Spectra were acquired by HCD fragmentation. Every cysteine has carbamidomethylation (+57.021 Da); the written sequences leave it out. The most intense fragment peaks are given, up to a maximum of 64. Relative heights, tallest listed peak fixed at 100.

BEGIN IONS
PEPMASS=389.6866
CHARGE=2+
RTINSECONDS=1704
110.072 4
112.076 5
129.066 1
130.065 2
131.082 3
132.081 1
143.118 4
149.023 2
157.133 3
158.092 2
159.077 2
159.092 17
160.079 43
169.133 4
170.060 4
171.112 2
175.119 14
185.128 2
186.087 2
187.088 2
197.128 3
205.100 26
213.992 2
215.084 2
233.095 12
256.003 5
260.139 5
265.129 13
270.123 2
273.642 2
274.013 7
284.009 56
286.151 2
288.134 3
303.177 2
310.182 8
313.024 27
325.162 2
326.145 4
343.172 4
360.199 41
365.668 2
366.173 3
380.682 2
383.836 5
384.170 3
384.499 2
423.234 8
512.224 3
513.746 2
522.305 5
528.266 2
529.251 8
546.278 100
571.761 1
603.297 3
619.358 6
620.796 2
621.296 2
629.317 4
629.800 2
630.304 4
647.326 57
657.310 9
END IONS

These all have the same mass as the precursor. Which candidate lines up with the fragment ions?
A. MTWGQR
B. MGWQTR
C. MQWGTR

A, that is, MTWGQR. Series b and y, matched ions: 7 for A, 2 for B and 3 for C.

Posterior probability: 99%
Fragment assignments: y4 = 546.278, y5 = 647.326, y3 = 360.199, a2 = 205.100, imm(W) = 159.092, y1 = 175.119, y4-17^2 = 265.129, b2 = 233.095, y4-17 = 529.251, internal-TW-28 = 260.139, y3-17 = 343.172, y5-18 = 629.317, y5-17 = 630.304, internal-TW = 288.134, internal-TW-18 = 270.123, y2-17 = 286.151, y2 = 303.177, internal-GQ = 186.087, y1-17 = 158.092, parent-18^2 = 380.682, y4^2 = 273.642, b2-18 = 215.084, y4-18 = 528.266